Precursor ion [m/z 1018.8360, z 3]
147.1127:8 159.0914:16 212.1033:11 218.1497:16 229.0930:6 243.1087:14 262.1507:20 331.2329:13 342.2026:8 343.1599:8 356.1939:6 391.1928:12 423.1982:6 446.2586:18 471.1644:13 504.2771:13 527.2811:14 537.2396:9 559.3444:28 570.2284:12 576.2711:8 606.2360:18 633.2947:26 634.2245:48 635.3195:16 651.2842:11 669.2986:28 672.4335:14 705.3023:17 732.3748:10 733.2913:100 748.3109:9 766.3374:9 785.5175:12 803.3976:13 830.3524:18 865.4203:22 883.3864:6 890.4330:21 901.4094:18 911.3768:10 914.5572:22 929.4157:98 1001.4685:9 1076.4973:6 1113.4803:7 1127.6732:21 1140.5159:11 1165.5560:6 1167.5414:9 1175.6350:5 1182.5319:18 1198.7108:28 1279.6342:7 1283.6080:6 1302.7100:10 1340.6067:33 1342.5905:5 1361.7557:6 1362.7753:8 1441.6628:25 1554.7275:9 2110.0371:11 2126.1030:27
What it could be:
  M[Oxidation]ADHYVPVPGGPNNNNYANVELILDIAK, confident
Modifications: oxidation on M1
Elemental formula: C135H208N36O43S
Theoretical neutral mass: 3053.4917 Da
Matched intensity: 60%
Bond coverage: 17 of 27
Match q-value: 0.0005
Protein match: Acetyl-CoA carboxylase 1 (ACACA, Q13085)
Location: 171-198
Neutral mass: 3053.486 Da
Order taken from the database: M1-H4, P9-G11, P12-N16, N19-V20
Assignments:
147.1127 → y1
212.1033 → int(PN)
218.1497 → y2
229.0930 → int(NN)
331.2329 → y3
342.2026 → int(VEL)
343.1599 → int(NVE)
423.1982 → int(PGGPN)
446.2586 → y4
471.1644 → b4
537.2396 → int(PGGPNN)
559.3444 → y5
570.2284 → b5-CH4SO
606.2360 → a5
634.2245 → b5
669.2986 → b6-CH4SO
672.4335 → y6
705.3023 → a6
733.2913 → b6
785.5175 → y7
830.3524 → b7
865.4203 → b8-CH4SO
914.5572 → y8
929.4157 → b8
1127.6732 → y10
1140.5159 → b11
1198.7108 → y11
1361.7557 → y12
2126.1030 → y20

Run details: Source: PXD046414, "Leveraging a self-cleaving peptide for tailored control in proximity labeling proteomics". Source organism: Homo sapiens. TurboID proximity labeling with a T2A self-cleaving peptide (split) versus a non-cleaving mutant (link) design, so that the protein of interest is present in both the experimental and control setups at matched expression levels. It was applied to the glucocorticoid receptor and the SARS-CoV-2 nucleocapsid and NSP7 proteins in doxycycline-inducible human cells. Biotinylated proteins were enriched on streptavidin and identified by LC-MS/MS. Sample conditions: material: cells; extract: streptavidin pull-down of biotinylated proteins. The protein sample was treated with trypsin for digestion. The mass spectrometer was Q Exactive HF. Fragment m/z values are singly charged equivalents where a charge could be assigned, and as recorded otherwise.